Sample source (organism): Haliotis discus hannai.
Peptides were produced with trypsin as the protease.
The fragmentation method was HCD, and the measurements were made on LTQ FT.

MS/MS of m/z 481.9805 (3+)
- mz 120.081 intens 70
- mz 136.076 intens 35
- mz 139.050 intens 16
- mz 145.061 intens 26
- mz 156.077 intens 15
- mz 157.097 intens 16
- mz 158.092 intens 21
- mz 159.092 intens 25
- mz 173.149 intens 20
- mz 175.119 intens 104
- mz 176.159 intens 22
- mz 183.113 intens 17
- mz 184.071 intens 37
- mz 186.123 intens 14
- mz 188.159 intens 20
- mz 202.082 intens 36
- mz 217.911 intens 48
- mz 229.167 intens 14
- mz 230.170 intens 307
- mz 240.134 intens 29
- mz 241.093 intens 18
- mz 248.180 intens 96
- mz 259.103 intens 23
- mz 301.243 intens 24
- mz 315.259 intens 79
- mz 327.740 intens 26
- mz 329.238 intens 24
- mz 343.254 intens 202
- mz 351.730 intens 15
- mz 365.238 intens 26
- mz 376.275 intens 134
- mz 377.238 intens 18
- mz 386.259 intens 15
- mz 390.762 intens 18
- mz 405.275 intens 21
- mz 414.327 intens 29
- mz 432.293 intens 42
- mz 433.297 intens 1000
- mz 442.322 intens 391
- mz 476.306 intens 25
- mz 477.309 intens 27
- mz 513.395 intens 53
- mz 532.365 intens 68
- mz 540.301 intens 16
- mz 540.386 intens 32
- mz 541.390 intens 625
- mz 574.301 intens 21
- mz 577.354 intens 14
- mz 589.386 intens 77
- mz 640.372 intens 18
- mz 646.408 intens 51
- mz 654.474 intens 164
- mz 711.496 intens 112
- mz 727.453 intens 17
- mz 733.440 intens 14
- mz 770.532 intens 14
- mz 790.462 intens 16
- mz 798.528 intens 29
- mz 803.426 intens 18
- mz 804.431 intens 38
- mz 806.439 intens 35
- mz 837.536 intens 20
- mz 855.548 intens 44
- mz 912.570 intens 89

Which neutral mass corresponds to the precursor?
1442.920 Da = 3 × (m/z − 1.00728).

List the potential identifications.
1. [TMT6plex]-IVVLGSGGVGK[TMT6plex] (very high, 99%)

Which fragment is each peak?
ion	m/z
internal-GS	145.061
internal-GV	157.097
internal-GSG-H2O	184.071
internal-GSG	202.082
intact tag	230.170
internal-GSGG	259.103
a1+	315.259
b1+	343.254
y1+	376.275
a2+	414.327
y2+	433.297
b2+	442.322
p-NH3+++	476.306
a3+	513.395
y3+	532.365
b3+	541.390
y4+	589.386
y5+	646.408
b4+	654.474
b5+	711.496
y6+	733.440
a6+	770.532
y7+	790.462
b6+	798.528
b7-H2O+	837.536
b7+	855.548
b8+	912.570

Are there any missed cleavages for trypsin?
No, none.

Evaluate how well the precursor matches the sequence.
Calculated m/z: 481.9815; error: -2.1 ppm.

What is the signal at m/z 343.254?
The peak at m/z 343.254 belongs to b1+, i.e. the first residue (I), charge 1+.